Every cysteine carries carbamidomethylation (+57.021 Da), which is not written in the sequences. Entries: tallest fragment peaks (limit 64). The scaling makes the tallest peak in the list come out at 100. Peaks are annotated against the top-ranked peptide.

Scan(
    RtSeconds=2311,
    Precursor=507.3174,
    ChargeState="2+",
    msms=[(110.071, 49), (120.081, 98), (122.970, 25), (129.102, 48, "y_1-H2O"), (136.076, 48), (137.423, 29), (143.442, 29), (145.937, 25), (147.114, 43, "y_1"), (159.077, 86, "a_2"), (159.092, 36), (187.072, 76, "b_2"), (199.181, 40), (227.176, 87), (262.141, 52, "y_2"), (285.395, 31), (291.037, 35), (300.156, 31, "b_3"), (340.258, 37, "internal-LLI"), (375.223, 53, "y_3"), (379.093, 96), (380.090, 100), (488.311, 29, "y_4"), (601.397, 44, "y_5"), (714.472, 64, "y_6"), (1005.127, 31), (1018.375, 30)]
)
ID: DALLIILDK
Reliability: secure, 99%
Modifications: none | Monoisotopic mass: 1012.6168 Da | Explained intensity: 42% | Bond coverage: 7 of 8 | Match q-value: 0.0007 | Observed mass: 1012.620 Da

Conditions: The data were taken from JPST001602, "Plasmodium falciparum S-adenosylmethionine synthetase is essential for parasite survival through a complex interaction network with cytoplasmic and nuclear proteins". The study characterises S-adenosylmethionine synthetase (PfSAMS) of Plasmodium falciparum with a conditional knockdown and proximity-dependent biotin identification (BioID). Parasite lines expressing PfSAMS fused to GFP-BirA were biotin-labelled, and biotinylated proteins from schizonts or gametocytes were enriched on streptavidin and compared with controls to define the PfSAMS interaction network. Sample details: organism: Plasmodium falciparum; strain: NF54; extract: streptavidin pull-down of biotinylated proteins; method: nanoLC-MS/MS Orbitrap Exploris 480 DDA positive mode. Digested with trypsin. Fragmentation | HCD.